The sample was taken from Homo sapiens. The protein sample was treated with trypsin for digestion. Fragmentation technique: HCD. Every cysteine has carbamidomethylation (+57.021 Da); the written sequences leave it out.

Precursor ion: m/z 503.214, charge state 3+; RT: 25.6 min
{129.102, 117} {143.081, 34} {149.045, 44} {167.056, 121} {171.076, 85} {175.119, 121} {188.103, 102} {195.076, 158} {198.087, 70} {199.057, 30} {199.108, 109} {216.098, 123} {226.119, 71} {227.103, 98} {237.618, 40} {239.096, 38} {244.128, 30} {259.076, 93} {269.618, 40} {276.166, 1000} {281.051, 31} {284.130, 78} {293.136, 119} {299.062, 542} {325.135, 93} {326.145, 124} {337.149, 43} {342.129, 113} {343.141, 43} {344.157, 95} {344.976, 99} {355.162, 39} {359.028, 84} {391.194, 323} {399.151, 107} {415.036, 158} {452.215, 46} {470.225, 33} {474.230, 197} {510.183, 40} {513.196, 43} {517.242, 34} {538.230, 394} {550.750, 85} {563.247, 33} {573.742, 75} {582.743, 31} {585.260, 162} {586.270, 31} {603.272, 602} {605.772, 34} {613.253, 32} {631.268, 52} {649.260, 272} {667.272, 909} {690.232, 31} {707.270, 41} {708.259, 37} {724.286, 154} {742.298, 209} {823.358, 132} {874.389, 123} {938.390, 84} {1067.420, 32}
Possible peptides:
1. NTQPEDGVEM[+15.9949]DTR | 0.99
Bond coverage: 11 of 12; Taxon: Homo sapiens; Observed mass: 1506.620 Da
Fragment matches: 276.166 y(2) | 667.272 y(5) | 603.272 y(5)-CH4SO | 538.230 y(4) | 391.194 y(3) | 649.260 y(5)-H2O | 742.298 b(7) | 474.230 y(4)-CH4SO | 724.286 b(7)-H2O | 823.358 y(7) | 326.145 b(3)-H2O | 216.098 b(2) | 874.389 y(8)-CH4SO | 175.119 y(1) | 342.129 int(PED) | 199.108 int(PE-CO) | 399.151 int(PEDG) | 188.103 a(2) | 227.103 int(PE) | 344.157 b(3) | 325.135 y(5)-H2O 2+ | 550.750 y(10)-CH4SO 2+ | 938.390 y(8) | 573.742 y(10)-H2O 2+ | 226.119 int(QP) | 198.087 b(2)-H2O | 337.149 int(QPE-H2O) | 237.618 y(4)-CH4SO 2+ | 269.618 y(4) 2+ | 355.162 int(QPE) | 1067.420 y(9) | 582.743 y(10) 2+